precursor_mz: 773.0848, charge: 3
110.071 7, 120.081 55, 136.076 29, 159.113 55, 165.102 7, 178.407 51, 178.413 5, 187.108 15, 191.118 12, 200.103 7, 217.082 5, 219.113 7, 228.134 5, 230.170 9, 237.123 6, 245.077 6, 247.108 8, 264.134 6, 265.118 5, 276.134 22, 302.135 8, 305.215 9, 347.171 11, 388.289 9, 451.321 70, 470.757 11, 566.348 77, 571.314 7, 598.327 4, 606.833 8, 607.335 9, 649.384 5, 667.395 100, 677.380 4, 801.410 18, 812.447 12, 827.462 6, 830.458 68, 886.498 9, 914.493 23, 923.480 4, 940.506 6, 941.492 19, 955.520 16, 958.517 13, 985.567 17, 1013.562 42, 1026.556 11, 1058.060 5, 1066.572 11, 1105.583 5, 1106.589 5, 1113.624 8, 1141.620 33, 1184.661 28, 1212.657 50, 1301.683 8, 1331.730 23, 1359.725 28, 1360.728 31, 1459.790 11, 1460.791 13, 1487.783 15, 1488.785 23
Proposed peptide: SVDETLRLVQAFQYTDK[TMTpro]
Reliability: near certain
Monoisotopic mass: 2316.2286 Da | Precursor error: +1.7 ppm | Matched intensity: 87% | Bond coverage: 12 of 16 | Source protein: Peroxiredoxin-4 (PRDX4, Q13162) | Location: 224-240 | Taxon: Homo sapiens | Stretches of unproven order: S1-V2, E4-R7
Interpreted peaks:
110.071 7 <?>, 120.081 55 <imm F>, 136.076 29 <imm Y>, 159.113 55 <a2>, 165.102 7 <?>, 178.407 51 <?>, 178.413 5 <?>, 187.108 15 <b2>, 191.118 12 <internal-AF-CO>, 200.103 7 <internal-QA>, 217.082 5 <internal-TD>, 219.113 7 <internal-AF>, 228.134 5 <internal-VQ>, 230.170 9 <?>, 237.123 6 <internal-YT-CO>, 245.077 6 <internal-DE>, 247.108 8 <internal-YT-H2O>, 264.134 6 <?>, 265.118 5 <internal-YT>, 276.134 22 <internal-FQ>, 302.135 8 <b3>, 305.215 9 <tag ion>, 347.171 11 <internal-QAF>, 388.289 9 <?>, 451.321 70 <y1>, 470.757 11 <y5-H2O++>, 566.348 77 <y2>, 571.314 7 <b10++>, 598.327 4 <?>, 606.833 8 <b11++>, 607.335 9 <b11++ M+1>, 649.384 5 <y3-H2O>, 667.395 100 <y3>, 677.380 4 <?>, 801.410 18 <b7>, 812.447 12 <y4-H2O>, 827.462 6 <?>, 830.458 68 <y4>, 886.498 9 <a8>, 914.493 23 <b8>, 923.480 4 <?>, 940.506 6 <y5-H2O>, 941.492 19 <y5-NH3>, 955.520 16 <?>, 958.517 13 <y5>, 985.567 17 <a9>, 1013.562 42 <b9>, 1026.556 11 <?>, 1058.060 5 <?>, 1066.572 11 <?>, 1105.583 5 <y6>, 1106.589 5 <y6 M+1>, 1113.624 8 <a10>, 1141.620 33 <b10>, 1184.661 28 <a11>, 1212.657 50 <b11>, 1301.683 8 <?>, 1331.730 23 <a12>, 1359.725 28 <b12>, 1360.728 31 <b12 M+1>, 1459.790 11 <a13>, 1460.791 13 <a13 M+1>, 1487.783 15 <b13>, 1488.785 23 <b13 M+1>

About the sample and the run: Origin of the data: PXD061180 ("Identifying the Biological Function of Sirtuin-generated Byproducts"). Derived from Homo sapiens. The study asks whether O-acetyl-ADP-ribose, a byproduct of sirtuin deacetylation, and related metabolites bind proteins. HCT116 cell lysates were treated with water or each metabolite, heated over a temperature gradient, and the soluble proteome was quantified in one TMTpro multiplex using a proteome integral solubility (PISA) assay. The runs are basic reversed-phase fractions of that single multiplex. The protein sample was treated with trypsin for digestion. Instrument = Orbitrap Fusion Lumos; fragmentation = HCD.